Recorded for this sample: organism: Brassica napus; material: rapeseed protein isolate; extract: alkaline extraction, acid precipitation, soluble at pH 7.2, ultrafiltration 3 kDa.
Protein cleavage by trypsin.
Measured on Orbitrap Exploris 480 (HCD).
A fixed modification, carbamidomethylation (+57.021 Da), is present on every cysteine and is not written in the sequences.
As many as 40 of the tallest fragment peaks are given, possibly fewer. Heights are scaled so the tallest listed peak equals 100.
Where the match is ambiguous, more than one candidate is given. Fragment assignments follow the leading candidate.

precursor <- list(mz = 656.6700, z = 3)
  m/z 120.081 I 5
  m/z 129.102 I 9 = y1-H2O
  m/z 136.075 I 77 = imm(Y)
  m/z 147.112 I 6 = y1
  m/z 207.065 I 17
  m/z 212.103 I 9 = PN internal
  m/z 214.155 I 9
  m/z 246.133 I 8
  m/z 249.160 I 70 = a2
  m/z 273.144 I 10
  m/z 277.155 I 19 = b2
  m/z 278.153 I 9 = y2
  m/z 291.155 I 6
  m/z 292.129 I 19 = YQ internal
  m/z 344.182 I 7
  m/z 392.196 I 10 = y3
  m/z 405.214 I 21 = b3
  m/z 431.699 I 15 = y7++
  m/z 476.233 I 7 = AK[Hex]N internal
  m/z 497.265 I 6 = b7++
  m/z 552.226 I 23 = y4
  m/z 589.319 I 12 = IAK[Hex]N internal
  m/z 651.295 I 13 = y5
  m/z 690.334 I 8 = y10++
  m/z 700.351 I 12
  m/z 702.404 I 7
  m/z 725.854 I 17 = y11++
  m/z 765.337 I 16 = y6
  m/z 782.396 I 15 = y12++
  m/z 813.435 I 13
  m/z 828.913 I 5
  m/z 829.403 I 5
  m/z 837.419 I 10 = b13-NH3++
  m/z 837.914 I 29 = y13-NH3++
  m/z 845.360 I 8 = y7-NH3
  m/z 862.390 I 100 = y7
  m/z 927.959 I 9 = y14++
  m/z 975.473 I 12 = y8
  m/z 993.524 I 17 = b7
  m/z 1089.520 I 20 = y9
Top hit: IYQIAK[Hex]NLPNVCNMK 80% or something unlisted 20%
Precursor neutral mass: 1966.988 Da